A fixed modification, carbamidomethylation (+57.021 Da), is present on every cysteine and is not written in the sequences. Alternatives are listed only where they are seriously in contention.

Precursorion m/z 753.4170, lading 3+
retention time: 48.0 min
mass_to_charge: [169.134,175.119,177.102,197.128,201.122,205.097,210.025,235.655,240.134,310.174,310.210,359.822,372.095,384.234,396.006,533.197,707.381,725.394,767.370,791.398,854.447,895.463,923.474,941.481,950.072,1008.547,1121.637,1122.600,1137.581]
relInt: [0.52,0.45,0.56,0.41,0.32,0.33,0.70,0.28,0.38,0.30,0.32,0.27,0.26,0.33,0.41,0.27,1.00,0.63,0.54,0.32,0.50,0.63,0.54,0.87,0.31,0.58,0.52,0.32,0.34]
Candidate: NRLPPEFSPVIIKEWAAYK
Posterior probability: 0.99
Mods: none | Molecular formula: C108H164N26O27 | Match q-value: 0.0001 | Organism: Homo sapiens | Observed mass: 2257.229 Da | Stretches of unproven order: N1-L3, P4-E6, P9-V10, E14-A17, Y18-K19
Peak labels:
- b6+, 707.381
- b8+, 941.481
- y7+, 895.463
- y8+, 1008.547
- b8-H2O+, 923.474
- y6+, 767.370
- internal PV-CO, 169.134
- y9+, 1121.637
- b7+, 854.447
- internal PV, 197.128
- b3+, 384.234
- internal PVI, 310.210
- y2+, 310.174

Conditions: The specimen is from Homo sapiens. The proteins had been digested by trypsin.